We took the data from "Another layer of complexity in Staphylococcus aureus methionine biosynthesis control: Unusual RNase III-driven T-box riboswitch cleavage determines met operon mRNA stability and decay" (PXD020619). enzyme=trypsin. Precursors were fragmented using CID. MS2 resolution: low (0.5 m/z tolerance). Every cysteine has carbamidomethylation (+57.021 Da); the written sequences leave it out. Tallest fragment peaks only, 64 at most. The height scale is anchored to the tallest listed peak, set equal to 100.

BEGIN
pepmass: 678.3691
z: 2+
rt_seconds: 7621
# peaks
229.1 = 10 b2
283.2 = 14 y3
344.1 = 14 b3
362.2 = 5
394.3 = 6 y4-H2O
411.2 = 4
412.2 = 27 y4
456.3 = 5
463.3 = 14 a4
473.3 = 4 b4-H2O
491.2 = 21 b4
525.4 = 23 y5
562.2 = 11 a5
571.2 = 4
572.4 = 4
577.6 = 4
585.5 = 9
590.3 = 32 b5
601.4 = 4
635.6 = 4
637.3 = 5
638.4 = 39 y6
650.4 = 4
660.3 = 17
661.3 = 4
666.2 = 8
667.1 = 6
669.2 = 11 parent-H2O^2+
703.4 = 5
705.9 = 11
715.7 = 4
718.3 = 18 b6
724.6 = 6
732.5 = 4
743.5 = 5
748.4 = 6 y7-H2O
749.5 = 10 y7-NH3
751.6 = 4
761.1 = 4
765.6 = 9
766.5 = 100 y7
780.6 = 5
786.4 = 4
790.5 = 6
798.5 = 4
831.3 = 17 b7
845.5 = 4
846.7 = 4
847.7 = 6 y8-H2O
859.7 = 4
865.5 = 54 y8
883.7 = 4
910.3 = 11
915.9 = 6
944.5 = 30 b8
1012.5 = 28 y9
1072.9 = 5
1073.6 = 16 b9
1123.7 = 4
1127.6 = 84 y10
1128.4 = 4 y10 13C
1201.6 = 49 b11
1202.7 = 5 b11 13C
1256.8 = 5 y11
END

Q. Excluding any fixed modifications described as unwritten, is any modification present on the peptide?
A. Yes: a heavy SILAC label on K12.

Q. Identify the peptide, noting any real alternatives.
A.
  VEDFVQLLEGAK[+8.0142] | 0.99

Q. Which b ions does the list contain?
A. b2, b3, b4, b5, b6, b7, b8, b9 and b11.

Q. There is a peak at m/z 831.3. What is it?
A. The peak at m/z 831.3 comes from b7, that is, the first 7 residues (VEDFVQL), charge 1+.